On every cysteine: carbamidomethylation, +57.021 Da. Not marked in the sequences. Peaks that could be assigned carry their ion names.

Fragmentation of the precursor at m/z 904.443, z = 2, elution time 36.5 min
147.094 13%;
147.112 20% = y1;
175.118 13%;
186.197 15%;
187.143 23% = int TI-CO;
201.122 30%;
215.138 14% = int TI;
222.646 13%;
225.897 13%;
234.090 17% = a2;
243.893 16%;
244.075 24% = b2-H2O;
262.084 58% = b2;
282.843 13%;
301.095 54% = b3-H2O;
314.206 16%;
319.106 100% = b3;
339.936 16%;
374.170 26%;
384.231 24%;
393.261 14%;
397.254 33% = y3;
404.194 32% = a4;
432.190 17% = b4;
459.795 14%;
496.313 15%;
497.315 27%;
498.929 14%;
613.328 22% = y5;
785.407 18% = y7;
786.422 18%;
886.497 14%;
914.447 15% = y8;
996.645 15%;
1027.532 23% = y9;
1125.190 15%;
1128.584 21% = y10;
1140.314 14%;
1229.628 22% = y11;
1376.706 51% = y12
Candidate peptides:
#1 CTGIFTTIETASEHLK (99%)
Elemental formula: C78H126N20O27S | Calculated mass: 1806.8822 Da | Explained intensity: 61% | Bonds covered: 11 of 15 | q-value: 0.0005 | Protein: Glyceraldehyde-3-phosphate dehydrogenase (Fjoh_4590, A5FB24) | Organism: Flavobacterium johnsoniae | Neutral mass: 1806.871 Da | Cleavage: one end was not made by the enzyme | Order not fixed by the main ion series: C1-T2, T10-A11, S12-E13, H14-L15

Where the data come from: The sample is from Flavobacterium johnsoniae UW101. Enzyme: trypsin. MS/MS acquired on Orbitrap Fusion Lumos.